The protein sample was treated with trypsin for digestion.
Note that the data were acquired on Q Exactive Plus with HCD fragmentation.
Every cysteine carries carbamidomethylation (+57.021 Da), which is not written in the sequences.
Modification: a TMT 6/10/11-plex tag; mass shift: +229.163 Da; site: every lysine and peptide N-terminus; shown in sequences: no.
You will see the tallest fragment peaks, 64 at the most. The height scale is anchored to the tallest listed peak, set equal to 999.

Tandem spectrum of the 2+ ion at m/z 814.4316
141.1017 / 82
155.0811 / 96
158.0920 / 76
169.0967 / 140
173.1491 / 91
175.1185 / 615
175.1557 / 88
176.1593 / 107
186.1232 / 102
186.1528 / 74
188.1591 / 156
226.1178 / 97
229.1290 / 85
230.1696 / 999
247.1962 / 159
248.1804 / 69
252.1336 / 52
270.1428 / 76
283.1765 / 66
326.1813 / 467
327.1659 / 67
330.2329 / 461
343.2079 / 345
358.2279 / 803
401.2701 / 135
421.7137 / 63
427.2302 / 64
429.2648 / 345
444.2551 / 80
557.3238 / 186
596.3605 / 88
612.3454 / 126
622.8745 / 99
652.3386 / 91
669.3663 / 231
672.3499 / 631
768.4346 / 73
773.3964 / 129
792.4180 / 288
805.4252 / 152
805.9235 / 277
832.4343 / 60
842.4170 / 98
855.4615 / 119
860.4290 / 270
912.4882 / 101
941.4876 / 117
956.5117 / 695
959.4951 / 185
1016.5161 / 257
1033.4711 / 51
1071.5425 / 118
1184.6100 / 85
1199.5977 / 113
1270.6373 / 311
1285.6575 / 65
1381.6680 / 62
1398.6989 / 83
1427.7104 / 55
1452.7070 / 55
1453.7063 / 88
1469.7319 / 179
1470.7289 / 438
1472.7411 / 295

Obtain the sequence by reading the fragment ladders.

The precursor has m/z 814.4316 and charge 2+, which gives a neutral mass of 1626.849 Da.

From the C-terminus, the y series, with water plus one proton (19.018) as its origin:
y1 175.1185: +156.1007 = R
y3 343.2079: +168.0894 = a gap that could be A + P
y4 444.2551: +101.0472 = T
y6 612.3454: +168.0903 = a gap that could be A + P
y7 669.3663: +57.0209 = G
y8 768.4346: +99.0683 = V
y9 855.4615: +87.0269 = S
y10 956.5117: +101.0502 = T
y11 1071.5425: +115.0308 = D
y12 1199.5977: +128.0552 = Q
y13 1270.6373: +71.0396 = A
Delta mass, final y ion to intact peptide (MH+): 357.22 = Q with the terminal +229.16

The b series is read from the N-terminus and starts from a proton (1.007):
b1 358.2279: +357.2206 = Q with the terminal +229.16
b2 429.2648: +71.0369 = A
b3 557.3238: +128.0590 = Q
b4 672.3499: +115.0261 = D
b5 773.3964: +101.0465 = T
b6 860.4290: +87.0326 = S
b7 959.4951: +99.0661 = V
b8 1016.5161: +57.0210 = G
b10 1184.6100: +168.0939 = a gap that could be A + P
b11 1285.6575: +101.0475 = T
The last b ion falls 324.19 short of MH+ minus water, which corresponds to a gap that this step does not resolve

Putting the steps together: QAQDTSVG[168.0939 Da]T[168.0894 Da]R. This is not a full sequence.

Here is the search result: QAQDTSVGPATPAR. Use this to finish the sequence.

The gap of 168.0939 is PA, calculated 168.090.
The gap of 168.0894 is PA, calculated 168.090.
The peptide's calculated mass is 1626.853 Da.

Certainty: secure, 99%
Peak assignments: 230.1696 intact tag; 358.2279 b1; 956.5117 y10; 672.3499 b4; 175.1185 y1; 326.1813 y3-NH3; 330.2329 a1; 429.2648 b2; 343.2079 y3; 1270.6373 y13; 805.9235 p-NH3²⁺; 860.4290 b6; 1016.5161 b8; 669.3663 y7; 557.3238 b3; 959.4951 b7; 805.4252 p-H2O²⁺; 169.0967 int(PA); 401.2701 a2; 773.3964 b5; 612.3454 y6; 855.4615 y9; 1071.5425 y11; 941.4876 b7-H2O; 1199.5977 y12; 842.4170 b6-H2O; 226.1178 int(GPA); 155.0811 int(GP); 652.3386 y7-NH3; 1184.6100 b10; 229.1290 y2-NH3; 141.1017 int(PA-CO); 444.2551 y4; 270.1428 int(PAT); 158.0920 y1-NH3; 768.4346 y8; 327.1659 int(GPAT); 1285.6575 b11; 427.2302 y4-NH3; 832.4343 a6; 252.1336 int(PAT-H2O)